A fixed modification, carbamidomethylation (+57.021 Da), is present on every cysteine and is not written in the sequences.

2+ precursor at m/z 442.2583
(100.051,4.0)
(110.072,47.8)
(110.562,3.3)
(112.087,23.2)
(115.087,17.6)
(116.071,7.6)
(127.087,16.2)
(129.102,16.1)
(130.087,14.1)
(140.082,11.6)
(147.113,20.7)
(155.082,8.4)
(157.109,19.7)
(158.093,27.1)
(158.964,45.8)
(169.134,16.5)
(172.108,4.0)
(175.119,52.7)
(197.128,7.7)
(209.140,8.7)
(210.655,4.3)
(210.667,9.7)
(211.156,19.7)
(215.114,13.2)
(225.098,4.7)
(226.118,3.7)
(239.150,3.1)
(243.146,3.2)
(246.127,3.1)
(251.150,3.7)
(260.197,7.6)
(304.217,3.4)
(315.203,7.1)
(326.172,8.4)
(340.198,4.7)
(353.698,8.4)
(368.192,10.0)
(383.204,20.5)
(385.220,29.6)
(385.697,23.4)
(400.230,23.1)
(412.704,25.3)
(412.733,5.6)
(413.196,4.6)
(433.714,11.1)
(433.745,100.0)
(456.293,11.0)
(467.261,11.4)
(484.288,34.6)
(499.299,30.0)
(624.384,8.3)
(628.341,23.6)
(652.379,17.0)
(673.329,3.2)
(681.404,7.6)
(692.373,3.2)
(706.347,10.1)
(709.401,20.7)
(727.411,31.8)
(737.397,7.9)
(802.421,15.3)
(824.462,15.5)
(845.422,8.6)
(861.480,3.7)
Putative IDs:
#1 RVEVPAGR [0.99]
Mods: none
Calculated monoisotopic mass: 882.5035 Da
Mass error: -1.7 ppm
Precursor neutral mass: 882.502 Da
Order taken from the database: P5-A6
Peak labels: 175.119 y1; 400.230 y4; 499.299 y5; 628.341 y6; 727.411 y7; 385.220 b3; 484.288 b4; 652.379 b6; 709.401 b7; 157.109 y1-H2O; 158.093 y1-NH3; 215.114 y2-NH3; 383.204 y4-NH3; 239.150 b2-NH3; 368.192 b3-NH3; 467.261 b4-NH3; 692.373 b7-NH3; 456.293 a4; 624.384 a6; 681.404 a7; 433.745 parent-NH3++; 169.134 int. VP-CO; 197.128 int. VP; 226.118 int. PAG; 326.172 int. EVP; 112.087 immonium R-NH3

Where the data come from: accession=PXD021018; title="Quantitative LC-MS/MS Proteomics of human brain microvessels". The analysed material came from Homo sapiens. Label-free quantitative proteomics of microvessels isolated from human brain samples to measure drug-metabolizing enzymes, transporters and other proteins for use in physiologically based pharmacokinetic models. The samples are individual donor brains. Sample conditions: material: brain microvessels; extract: tryptic peptides (FASP). Digestion: trypsin. Data were collected with HCD fragmentation on Q Exactive HF.